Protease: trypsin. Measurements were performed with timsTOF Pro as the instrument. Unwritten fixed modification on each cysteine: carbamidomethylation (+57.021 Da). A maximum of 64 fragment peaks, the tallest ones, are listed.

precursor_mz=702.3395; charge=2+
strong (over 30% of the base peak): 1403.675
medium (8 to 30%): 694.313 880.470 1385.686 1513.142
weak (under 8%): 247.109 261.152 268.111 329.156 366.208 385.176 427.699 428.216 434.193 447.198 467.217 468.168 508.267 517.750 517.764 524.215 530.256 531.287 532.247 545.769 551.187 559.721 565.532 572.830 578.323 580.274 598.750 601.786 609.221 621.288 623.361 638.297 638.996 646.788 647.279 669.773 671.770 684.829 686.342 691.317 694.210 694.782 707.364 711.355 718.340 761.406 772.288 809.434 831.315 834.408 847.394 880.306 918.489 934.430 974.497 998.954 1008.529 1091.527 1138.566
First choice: HEEQAVIMQYR
Confidence in the match: 0.90
Mods: none | Molecular formula: C60H94N18O19S | Precursor mass error: -1.3 ppm | Bond coverage: 4 of 10 | From protein: Cation-independent mannose-6-phosphate receptor isoform X1 (LOC106571395, A0A1S3M9P5)
Ions assigned:
  524.215 b4+
  694.313 b6+
  809.434 y6+
  880.470 y7+
  1008.529 y8+
  1403.675 precursor+